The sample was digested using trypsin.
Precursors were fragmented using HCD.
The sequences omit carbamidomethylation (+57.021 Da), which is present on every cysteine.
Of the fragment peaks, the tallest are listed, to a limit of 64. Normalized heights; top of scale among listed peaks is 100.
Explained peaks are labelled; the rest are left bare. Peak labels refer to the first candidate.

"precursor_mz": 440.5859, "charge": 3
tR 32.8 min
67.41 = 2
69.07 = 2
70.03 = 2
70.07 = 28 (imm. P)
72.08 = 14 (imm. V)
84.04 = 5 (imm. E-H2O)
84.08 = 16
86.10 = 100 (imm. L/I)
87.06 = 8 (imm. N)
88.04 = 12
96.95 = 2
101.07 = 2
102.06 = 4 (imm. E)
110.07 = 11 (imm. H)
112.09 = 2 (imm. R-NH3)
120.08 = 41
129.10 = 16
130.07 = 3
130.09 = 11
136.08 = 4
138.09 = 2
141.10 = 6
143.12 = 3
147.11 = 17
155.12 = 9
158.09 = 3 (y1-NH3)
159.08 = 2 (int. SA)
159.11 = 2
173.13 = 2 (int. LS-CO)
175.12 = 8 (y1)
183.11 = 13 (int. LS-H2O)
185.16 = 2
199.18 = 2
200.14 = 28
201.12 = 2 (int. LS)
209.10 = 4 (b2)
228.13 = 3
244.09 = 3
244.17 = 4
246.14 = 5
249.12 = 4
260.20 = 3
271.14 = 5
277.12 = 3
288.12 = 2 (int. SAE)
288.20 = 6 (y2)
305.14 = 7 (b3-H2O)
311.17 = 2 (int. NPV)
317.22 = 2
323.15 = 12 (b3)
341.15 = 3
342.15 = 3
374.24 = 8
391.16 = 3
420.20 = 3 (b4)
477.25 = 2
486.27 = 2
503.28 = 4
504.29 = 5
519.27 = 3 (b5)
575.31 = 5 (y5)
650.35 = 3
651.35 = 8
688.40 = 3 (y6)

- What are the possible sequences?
  HANPVLLSAEIR
Confidence: confident
Likely co-fragmented peptide: NLFEGGIK (2+), giving y1 147.11, b2 228.13, y2 260.20, y3 317.22, y4 374.24, y5 503.28, y6 650.35